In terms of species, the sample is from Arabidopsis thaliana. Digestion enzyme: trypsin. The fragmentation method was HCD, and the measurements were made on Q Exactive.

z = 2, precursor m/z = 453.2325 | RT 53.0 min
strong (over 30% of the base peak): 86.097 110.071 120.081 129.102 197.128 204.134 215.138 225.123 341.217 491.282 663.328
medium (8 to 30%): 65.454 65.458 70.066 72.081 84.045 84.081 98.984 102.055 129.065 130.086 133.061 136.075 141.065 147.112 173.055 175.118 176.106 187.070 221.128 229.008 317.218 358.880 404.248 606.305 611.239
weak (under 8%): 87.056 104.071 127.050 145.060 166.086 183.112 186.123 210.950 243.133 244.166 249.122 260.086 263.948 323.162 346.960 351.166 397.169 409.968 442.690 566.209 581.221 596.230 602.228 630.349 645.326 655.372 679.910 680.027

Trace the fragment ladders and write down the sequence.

The precursor appears at m/z 453.2325 with charge 2+; its neutral mass is 904.450 Da.

y ladder as read from the C-terminus, with water plus a proton (19.018) as the base:
y1 147.112: +128.094 = K
y2 204.134: +57.022 = G
y3 317.218: +113.084 = L/I
y4 404.248: +87.030 = S
y5 491.282: +87.034 = S
y6 606.305: +115.023 = D
y7 663.328: +57.023 = G
Interval from the last y ion to the full peptide (MH+): 242.13 = a gap consistent with E + L/I, or K + N

Result: {242.13}GDSSLGK, incomplete where a mass is shown. Any L could be I.

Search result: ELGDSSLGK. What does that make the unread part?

EL accounts for the 242.13 gap (calc. 242.127).
Its calculated mass is 904.450 Da, and the precursor gives 904.450.

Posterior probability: 0.99
Assignments:
Imm-E-H2O 84.045
Imm-K-NH3 84.081
Imm-L/I 86.097
a1 102.055
y1-H2O 129.102
y1-NH3 130.086
y1 147.112
y2-H2O 186.123
y2 204.134
a2 215.138
b2-H2O 225.123
b2 243.133
int(GDS) 260.086
y3 317.218
y7-H2O^2 323.162
b4-H2O 397.169
y4 404.248
y5 491.282
y6 606.305
y7-H2O 645.326
y7 663.328